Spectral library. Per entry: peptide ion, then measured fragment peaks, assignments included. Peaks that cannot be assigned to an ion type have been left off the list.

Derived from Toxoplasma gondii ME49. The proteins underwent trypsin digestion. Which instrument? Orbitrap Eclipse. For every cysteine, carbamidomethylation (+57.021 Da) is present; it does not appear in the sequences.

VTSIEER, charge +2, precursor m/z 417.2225
mz:74.060 int:38 (imm(T))
mz:84.044 int:26 (imm(E-H2O))
mz:86.096 int:66 (imm(L/I))
mz:102.054 int:13 (imm(E))
mz:158.092 int:11 (y1-NH3+)
mz:173.128 int:27 (a2+)
mz:175.119 int:69 (y1+)
mz:201.124 int:22 (b2+)
mz:304.164 int:14 (y2+)
mz:308.157 int:11 (y5-H2O++)
mz:317.163 int:12 (y5++)
mz:433.202 int:16 (y3+)
mz:546.293 int:14 (y4+)
mz:633.322 int:66 (y5+)
mz:734.381 int:100 (y6+)
Match probability: 0.90
Runners-up: SVTLEER, probability 0.05